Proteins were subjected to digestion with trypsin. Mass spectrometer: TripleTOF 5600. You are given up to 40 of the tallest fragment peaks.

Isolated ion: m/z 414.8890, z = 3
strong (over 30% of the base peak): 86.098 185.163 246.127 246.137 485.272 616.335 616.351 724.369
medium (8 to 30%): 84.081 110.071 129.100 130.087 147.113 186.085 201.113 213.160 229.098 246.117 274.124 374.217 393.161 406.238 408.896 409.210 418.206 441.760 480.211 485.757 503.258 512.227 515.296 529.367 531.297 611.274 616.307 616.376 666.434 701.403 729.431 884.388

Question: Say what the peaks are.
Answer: 147.113 y1, 529.367 y5, 666.434 y6, 441.760 y8^2, 485.272 y9^2, 274.124 b2, 393.161 b7^2, 884.388 b8, 130.087 y1-NH3, 246.127 a2, 409.210 prec-NH3^3, 84.081 Imm-K-NH3, 86.098 Imm-L/I, 110.071 Imm-H

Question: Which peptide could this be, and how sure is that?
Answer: C(cam)LSSEHAVIVK
Estimated confidence: 0.99

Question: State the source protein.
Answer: Ubiquitin carboxyl-terminal hydrolase 28 (USP28, Q96RU2), residues 733 to 743.

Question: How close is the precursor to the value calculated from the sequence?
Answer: Compared with the calculated m/z (414.8885), the error amounts to +1.1 ppm.

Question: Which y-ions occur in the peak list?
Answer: y1, y5, y6, y8 and y9.